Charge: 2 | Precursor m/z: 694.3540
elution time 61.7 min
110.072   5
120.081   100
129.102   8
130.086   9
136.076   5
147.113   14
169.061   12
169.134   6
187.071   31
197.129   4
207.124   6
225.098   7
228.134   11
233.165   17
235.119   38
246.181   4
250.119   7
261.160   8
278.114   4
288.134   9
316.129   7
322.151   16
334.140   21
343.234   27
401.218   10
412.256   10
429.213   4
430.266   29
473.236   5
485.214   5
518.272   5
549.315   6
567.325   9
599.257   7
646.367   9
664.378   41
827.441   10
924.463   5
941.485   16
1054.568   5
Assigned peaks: 147.113 = y1, 246.181 = y2, 343.234 = y3, 430.266 = y4, 567.325 = y5, 664.378 = y6, 827.441 = y7, 941.485 = y8, 1054.568 = y9, 187.071 = b2, 334.140 = b3, 129.102 = y1-H2O, 130.086 = y1-NH3, 412.256 = y4-H2O, 549.315 = y5-H2O, 646.367 = y6-H2O, 924.463 = y8-NH3, 169.061 = b2-H2O, 316.129 = b3-H2O, 429.213 = b4-H2O, 169.134 = int. PV-CO, 197.129 = int. PV, 207.124 = int. PH-CO, 225.098 = int. HS, 228.134 = int. IN, 233.165 = int. FI-CO, 235.119 = int. PH, 250.119 = int. NY-CO, 261.160 = int. FI, 278.114 = int. NY, 322.151 = int. PHS, 485.214 = int. YPHS, 518.272 = int. PHSPV, 110.072 = imm. H, 120.081 = imm. F, 136.076 = imm. Y
Best candidate: EGFINYPHSPVK, 0.99
Mods: none; Calculated monoisotopic mass: 1386.6932 Da; Precursor error: +0.2 ppm; Matched intensity: 94%; Bonds covered: 10 of 11; From protein: Acetate kinase (ackA, Q931P6); Precursor neutral mass: 1386.693 Da; Residues the ladder does not order: E1-G2

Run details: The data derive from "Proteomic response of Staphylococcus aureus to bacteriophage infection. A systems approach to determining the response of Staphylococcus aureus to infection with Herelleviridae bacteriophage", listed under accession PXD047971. Organism: Staphylococcus aureus. The protease here was trypsin. Spectrometer: Q Exactive HF.